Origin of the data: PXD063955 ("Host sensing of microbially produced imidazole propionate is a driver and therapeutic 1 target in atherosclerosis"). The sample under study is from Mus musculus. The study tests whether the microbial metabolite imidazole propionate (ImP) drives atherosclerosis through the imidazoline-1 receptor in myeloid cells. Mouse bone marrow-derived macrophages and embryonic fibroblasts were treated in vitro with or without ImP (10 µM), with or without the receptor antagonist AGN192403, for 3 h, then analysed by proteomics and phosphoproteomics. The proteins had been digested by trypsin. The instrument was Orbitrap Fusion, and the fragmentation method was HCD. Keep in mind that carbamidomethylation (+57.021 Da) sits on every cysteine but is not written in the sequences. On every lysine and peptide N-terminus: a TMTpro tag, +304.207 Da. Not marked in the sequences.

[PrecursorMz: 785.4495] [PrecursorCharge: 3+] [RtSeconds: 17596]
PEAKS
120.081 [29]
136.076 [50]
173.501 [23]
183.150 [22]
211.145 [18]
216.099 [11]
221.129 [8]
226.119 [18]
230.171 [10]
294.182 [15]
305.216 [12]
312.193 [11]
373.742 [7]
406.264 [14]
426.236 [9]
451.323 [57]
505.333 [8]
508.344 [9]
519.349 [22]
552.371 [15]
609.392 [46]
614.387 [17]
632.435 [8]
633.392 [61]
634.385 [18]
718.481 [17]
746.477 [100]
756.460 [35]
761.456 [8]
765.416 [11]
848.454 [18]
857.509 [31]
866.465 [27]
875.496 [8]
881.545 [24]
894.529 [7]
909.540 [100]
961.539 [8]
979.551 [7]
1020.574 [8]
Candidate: TINLYPLTNYTFGTK (confidence 0.99)
Modifications: only the fixed ones
Chemical formula: C98[13C]14H174N20[15N]4O30
Explained intensity: 76%
Bond coverage: 11 of 14
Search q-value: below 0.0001
Protein's organism: Mus musculus
Observed mass: 2353.327 Da
Residues whose order the peaks leave open: P6-N9
Fragment ions: 746.48 is b4; 909.54 is b5; 633.39 is b3; 451.32 is y1; 136.08 is imm. Y; 609.39 is y3; 756.46 is y4; 857.51 is y5; 120.08 is imm. F; 881.55 is a5; 183.15 is int(PL-CO); 519.35 is b2; 211.15 is int(PL); 718.48 is a4; 294.18 is int(PLT-H2O); 552.37 is y2; 406.26 is b1; 305.22 is intact tag; 312.19 is int(PLT); 216.10 is int(TN); 426.24 is int(PLTN); 1020.57 is y6
Further peaks fit a co-eluting peptide: SIEMTIPQFQNFYK [z=3] - 505.33 is b2; 614.39 is y2; 761.46 is y3; 765.42 is b4; 866.47 is b5; 875.50 is y4; 979.55 is b6